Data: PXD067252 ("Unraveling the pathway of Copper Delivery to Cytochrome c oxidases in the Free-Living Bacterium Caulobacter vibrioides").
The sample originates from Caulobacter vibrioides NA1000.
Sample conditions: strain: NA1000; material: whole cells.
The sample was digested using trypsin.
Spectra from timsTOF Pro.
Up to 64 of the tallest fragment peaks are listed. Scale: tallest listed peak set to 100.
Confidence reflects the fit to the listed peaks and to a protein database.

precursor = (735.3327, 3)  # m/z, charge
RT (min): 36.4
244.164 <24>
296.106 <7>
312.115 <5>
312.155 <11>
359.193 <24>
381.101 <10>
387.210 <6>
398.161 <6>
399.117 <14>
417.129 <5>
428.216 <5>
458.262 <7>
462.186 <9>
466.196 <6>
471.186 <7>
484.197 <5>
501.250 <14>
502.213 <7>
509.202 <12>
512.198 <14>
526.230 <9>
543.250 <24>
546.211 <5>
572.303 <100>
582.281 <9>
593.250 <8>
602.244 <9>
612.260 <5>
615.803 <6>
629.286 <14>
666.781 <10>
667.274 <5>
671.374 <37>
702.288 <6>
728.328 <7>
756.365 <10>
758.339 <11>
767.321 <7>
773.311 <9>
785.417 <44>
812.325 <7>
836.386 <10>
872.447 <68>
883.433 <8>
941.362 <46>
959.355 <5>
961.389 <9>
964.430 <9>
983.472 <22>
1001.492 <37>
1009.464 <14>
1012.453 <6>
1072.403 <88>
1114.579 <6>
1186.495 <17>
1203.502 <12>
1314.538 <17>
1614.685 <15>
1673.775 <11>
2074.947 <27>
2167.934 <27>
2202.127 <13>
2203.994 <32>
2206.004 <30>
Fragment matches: 244.164: y2, 312.155: int(VDP), 359.193: y3, 399.117: b4-H2O, 417.129: b4, 428.216: y8-NH3²⁺, 458.262: y4, 471.186: b8-H2O²⁺, 501.250: y9²⁺, 512.198: b5-H2O, 572.303: y5, 593.250: b10-H2O²⁺, 666.781: b11²⁺, 671.374: y6, 756.365: y13²⁺, 767.321: b13²⁺, 785.417: y7, 812.325: b7-H2O, 872.447: y8, 941.362: b8-H2O, 983.472: y9-H2O, 1001.492: y9, 1009.464: y17²⁺, 1072.403: b9-H2O, 1114.579: y10, 1203.502: b10, 1314.538: b11-H2O, 1614.685: b14-H2O, 2074.947: y18, 2203.994: prec
Plausible peptides:
1. EGN[Deamidated]DLYHEMIESNVNVDPK	secure, 98%
PTMs: deamidation on N3
Elemental formula: C93H142N24O36S
Error: +1.1 ppm
Intensity explained: 69%
Backbone bonds with an ion: 13 of 18